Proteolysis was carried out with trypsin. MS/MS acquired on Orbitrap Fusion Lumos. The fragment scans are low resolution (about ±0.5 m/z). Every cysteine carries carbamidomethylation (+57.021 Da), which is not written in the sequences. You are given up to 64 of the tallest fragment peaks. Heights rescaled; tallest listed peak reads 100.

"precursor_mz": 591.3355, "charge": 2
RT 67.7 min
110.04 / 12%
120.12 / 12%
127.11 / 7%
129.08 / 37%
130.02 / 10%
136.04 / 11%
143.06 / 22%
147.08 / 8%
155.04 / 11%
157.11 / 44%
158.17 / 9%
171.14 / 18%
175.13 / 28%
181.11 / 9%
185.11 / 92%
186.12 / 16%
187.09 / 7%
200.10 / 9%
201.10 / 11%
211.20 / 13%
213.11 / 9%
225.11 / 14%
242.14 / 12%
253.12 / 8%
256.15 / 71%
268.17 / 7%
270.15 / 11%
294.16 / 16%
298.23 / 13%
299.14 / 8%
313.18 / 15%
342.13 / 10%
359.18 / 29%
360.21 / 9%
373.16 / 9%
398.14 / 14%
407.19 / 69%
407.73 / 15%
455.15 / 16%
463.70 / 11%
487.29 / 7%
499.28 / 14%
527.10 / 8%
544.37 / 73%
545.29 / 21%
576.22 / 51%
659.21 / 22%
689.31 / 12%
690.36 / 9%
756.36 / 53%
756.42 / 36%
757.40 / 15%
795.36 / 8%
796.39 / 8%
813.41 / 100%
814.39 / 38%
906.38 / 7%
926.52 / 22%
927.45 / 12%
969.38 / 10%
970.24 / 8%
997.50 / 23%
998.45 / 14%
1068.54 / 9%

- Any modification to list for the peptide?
  Negative.

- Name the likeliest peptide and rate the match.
    IAALGPDGKPSR - near certain, 99%

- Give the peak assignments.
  [(813.41, "y8"), (185.11, "b2"), (544.37, "y5"), (256.15, "b3"), (407.19, "y8++"), (756.36, "y7"), (157.11, "a2 or y1-H2O"), (814.39, "y8 iso1"), (359.18, "y3"), (175.13, "y1"), (997.50, "y10"), (926.52, "y9"), (659.21, "y6"), (545.29, "y5 iso1"), (499.28, "y10++"), (998.45, "y10 iso1"), (927.45, "y9 iso1"), (463.70, "y9++"), (342.13, "y3-NH3"), (360.21, "y3 iso1"), (1068.54, "y11"), (795.36, "y8-H2O"), (487.29, "y4")]